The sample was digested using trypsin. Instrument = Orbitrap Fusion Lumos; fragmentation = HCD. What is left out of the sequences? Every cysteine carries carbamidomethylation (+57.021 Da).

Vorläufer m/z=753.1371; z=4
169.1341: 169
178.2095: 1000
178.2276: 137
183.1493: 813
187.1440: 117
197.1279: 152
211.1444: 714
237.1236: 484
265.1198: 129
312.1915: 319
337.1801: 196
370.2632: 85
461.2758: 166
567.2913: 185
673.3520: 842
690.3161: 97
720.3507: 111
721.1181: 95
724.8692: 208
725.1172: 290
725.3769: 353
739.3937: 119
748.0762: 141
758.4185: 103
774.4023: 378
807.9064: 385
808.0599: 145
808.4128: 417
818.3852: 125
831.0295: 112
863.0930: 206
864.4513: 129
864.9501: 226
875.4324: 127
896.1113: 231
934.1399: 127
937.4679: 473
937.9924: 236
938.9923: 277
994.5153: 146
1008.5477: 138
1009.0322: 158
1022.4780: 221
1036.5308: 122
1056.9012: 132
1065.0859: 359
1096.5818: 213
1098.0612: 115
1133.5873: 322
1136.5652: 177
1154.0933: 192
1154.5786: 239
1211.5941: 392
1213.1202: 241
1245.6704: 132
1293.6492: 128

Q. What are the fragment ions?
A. 461.2758 is y4+ | 673.3520 is y6+ +PD | 337.1801 is y6++ | 774.4023 is y7+ +T | 937.4679 is y8+ +Y | 1036.5308 is y9+ +V | 1133.5873 is y10+ +P | 567.2913 is y10++ | 739.3937 is y13++ +TDK | 807.9064 is y14++ +H | 864.4513 is y15++ +I | 937.9924 is y16++ +F | 994.5153 is y17++ +L | 1096.5818 is y19++ +GF | 1154.0933 is y20++ +N[Deamidated] | 1211.5941 is y21++ +D | 808.0599 is y21+++ | 896.1113 is y23+++ +TY | 724.8692 is y25++++ +PI | 211.1444 is b2+ +IP | 818.3852 is b7+ | 1022.4780 is b9+ +GF | 938.9923 is b16++ | 808.4128 is b14-H2O++ | 183.1493 is a2+ | 169.1341 is internal PV-CO | 197.1279 is internal PV | 237.1236 is internal TY-CO | 265.1198 is internal TY | 312.1915 is internal PIT | 725.1172 is y25++++ M+1 | 864.9501 is y15++ M+1

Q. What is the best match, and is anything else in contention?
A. IPITYDN[Deamidated]GFLFIHTDKPVYTPDQSVK (95%)